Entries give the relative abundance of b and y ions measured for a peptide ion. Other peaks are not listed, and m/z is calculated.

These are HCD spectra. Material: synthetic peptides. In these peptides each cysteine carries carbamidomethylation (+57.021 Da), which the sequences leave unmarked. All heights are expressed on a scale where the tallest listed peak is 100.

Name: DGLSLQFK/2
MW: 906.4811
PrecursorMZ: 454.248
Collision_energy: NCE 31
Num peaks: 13
147.113 31 y1
173.056 14 b2
286.140 6 b3
294.181 18 y2
311.682 3 y5²⁺
373.172 7 b4
422.240 12 y3
486.256 1 b5
535.324 17 y4
622.356 100 y5
735.440 10 y6
761.383 1 b7
792.461 3 y7

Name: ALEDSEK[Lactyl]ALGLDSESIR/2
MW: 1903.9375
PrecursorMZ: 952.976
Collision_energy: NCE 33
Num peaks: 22
175.119 17 y1
185.128 17 b2
288.203 3 y2
314.171 5 b3
375.235 15 y3
429.198 6 b4
504.278 2 y4
516.230 4 b5
591.310 35 y5
645.273 4 b6
706.337 21 y6
819.421 15 y7
845.389 6 b7
876.442 100 y8
916.426 5 b8
989.526 64 y9
1060.563 74 y10
1260.679 41 y11
1389.722 12 y12
1476.754 15 y13
1591.781 11 y14
1720.824 5 y15

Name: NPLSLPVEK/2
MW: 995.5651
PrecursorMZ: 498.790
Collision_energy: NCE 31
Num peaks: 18
147.113 29 y1
212.103 20 b2
236.642 1 y4²⁺
276.155 16 y2
293.184 1 y5²⁺
325.187 21 b3
375.224 2 y3
393.242 5 y7²⁺
412.219 3 b4
441.768 33 y8²⁺
472.277 100 y4
585.361 21 y5
622.356 1 b6
672.393 81 y6
721.424 1 b7
785.477 33 y7
850.467 1 b8
882.529 4 y8

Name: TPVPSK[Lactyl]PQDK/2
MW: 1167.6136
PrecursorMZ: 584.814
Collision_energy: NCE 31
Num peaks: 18
147.113 45 y1
199.108 52 b2
262.140 8 y2
298.176 44 b3
344.187 5 y5²⁺
390.198 11 y3
395.229 1 b4
436.230 35 y7²⁺
485.764 13 y8²⁺
487.251 44 y4
534.290 4 y9²⁺
682.377 3 b6
687.367 6 y5
774.399 6 y6
779.430 1 b7
871.452 100 y7
970.520 13 y8
1067.573 2 y9

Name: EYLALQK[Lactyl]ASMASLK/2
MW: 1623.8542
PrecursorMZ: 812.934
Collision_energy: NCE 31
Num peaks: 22
147.113 100 y1
260.197 74 y2
293.113 68 b2
347.229 22 y3
406.197 38 b3
418.266 20 y4
477.234 37 b4
495.269 3 b8²⁺
518.279 12 y9²⁺
549.307 22 y5
574.821 4 y10²⁺
636.339 16 y6
666.881 1 y12²⁺
707.376 58 y7
748.413 22 y13²⁺
907.492 45 y8
918.493 9 b7
1035.550 24 y9
1076.562 5 b9
1148.634 40 y10
1219.672 37 y11
1332.755 4 y12

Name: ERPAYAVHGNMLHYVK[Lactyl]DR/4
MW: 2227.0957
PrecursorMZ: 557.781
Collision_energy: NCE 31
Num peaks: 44
175.119 62 y1
286.151 22 b2
295.169 5 y4²⁺
297.156 2 y6³⁺
309.156 3 b5²⁺
344.674 10 b6²⁺
376.701 1 y5²⁺
445.230 33 y6²⁺
454.241 8 b4
462.738 9 b8²⁺
481.238 34 y11³⁺
490.262 55 y3
491.249 10 b9²⁺
492.910 15 b13³⁺
501.772 27 y7²⁺
514.261 23 y12³⁺
537.940 4 y13³⁺
547.265 10 b14³⁺
548.270 47 b10²⁺
567.292 11 y8²⁺
589.330 56 y4
592.295 3 y14³⁺
613.790 55 b11²⁺
617.304 37 b5
624.314 6 y9²⁺
648.325 2 y16³⁺
652.824 51 y10²⁺
670.332 32 b12²⁺
685.335 5 b17³⁺
688.341 60 b6
721.354 58 y11²⁺
738.862 17 b13²⁺
752.394 100 y5
770.888 8 y12²⁺
787.410 40 b7
806.407 11 y13²⁺
889.453 38 y6
923.457 2 y15²⁺
924.469 4 b8
981.490 1 b9
1133.577 4 y8
1247.620 1 y9
1304.642 1 y10
1339.658 1 b12

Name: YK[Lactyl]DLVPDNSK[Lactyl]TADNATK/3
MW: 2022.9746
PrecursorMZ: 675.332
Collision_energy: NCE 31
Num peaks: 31
147.113 35 y1
248.160 22 y2
319.198 12 y3
360.680 2 y7²⁺
364.187 36 b2
433.241 16 y4
452.227 7 b7²⁺
460.738 7 y8²⁺
479.214 56 b3
504.254 5 y9²⁺
548.267 35 y5
552.764 5 b9²⁺
561.275 7 y10²⁺
592.298 41 b4
618.789 2 y11²⁺
619.305 37 y6
667.315 37 y12²⁺
691.366 45 b5
703.346 8 b11²⁺
716.849 2 y13²⁺
720.352 100 y7
888.918 3 b15²⁺
903.446 8 b7
920.468 19 y8
930.963 1 y16²⁺
1007.500 10 y9
1017.489 6 b8
1104.521 9 b9
1121.543 12 y10
1236.570 13 y11
1333.623 3 y12

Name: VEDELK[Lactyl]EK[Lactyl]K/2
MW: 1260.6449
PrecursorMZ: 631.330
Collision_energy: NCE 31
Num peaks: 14
147.113 63 y1
229.118 100 b2
344.145 39 b3
347.229 49 y2
459.761 2 y6²⁺
473.188 20 b4
476.271 35 y3
558.277 11 b8²⁺
586.272 17 b5
676.388 43 y4
789.472 31 y5
918.514 12 y6
1033.541 85 y7
1162.584 29 y8

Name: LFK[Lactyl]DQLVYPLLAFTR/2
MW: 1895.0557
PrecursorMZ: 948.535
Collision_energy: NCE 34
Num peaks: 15
175.119 19 y1
261.160 9 b2
276.167 3 y2
423.235 10 y3
461.276 15 b3
494.272 11 y4
576.303 5 b4
704.361 7 b5
817.493 62 y7
980.556 100 y8
1079.625 69 y9
1192.709 33 y10
1320.767 22 y11
1435.794 37 y12
1635.911 5 y13